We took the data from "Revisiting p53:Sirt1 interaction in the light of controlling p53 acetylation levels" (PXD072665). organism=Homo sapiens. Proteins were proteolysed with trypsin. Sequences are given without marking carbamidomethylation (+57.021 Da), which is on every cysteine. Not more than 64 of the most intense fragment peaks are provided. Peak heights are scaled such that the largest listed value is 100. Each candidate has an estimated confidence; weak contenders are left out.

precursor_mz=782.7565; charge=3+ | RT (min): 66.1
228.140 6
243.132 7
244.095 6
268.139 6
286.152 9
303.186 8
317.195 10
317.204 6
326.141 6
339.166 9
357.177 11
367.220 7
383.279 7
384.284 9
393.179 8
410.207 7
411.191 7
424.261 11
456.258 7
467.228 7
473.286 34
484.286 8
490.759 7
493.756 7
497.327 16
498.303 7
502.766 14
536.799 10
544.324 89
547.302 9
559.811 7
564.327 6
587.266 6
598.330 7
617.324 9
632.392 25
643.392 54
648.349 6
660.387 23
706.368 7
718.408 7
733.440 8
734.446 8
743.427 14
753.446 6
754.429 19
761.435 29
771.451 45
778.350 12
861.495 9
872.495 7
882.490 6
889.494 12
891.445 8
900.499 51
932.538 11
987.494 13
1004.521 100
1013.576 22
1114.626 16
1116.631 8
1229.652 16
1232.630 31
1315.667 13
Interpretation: LLRNYTQN[Deamidated]IDTLEQVAGIQR
Est. probability: 0.95
Alternatives: none close
Modified residues: deamidation on N8
Chemical formula: C101H168N30O34
Calculated mass: 2345.2339 Da
Error: +5.9 ppm
Intensity explained: 74%
Cleavages seen: 14 of 19
From protein: NAD-dependent protein deacetylase sirtuin-1 (SIRT1, Q96EB6)
Neutral mass: 2345.248 Da
Matched peaks:
228.140 6 ?
243.132 7 ?
244.095 6 int QN[Deamidated]
268.139 6 ?
286.152 9 y2-NH3
303.186 8 ?
317.195 10 ?
317.204 6 ?
326.141 6 ?
339.166 9 ?
357.177 11 int QN[Deamidated]I
367.220 7 ?
383.279 7 b3
384.284 9 ?
393.179 8 int YTQ
410.207 7 ?
411.191 7 ?
424.261 11 ?
456.258 7 y4-NH3
467.228 7 ?
473.286 34 y4
484.286 8 ?
490.759 7 ?
493.756 7 b8-H2O 2+
497.327 16 b4
498.303 7 ?
502.766 14 b8 2+
536.799 10 ?
544.324 89 y5
547.302 9 int LRNY
559.811 7 ?
564.327 6 ?
587.266 6 ?
598.330 7 ?
617.324 9 ?
632.392 25 a5
643.392 54 y6
648.349 6 ?
660.387 23 b5
706.368 7 ?
718.408 7 ?
733.440 8 a6
734.446 8 ?
743.427 14 b6-H2O
753.446 6 ?
754.429 19 y7-NH3
761.435 29 b6
771.451 45 y7
778.350 12 ?
861.495 9 a7
872.495 7 ?
882.490 6 y8-H2O
889.494 12 b7
891.445 8 ?
900.499 51 y8
932.538 11 ?
987.494 13 b8-NH3
1004.521 100 b8
1013.576 22 y9
1114.626 16 y10
1116.631 8 ?
1229.652 16 y11
1232.630 31 b10
1315.667 13 b11-H2O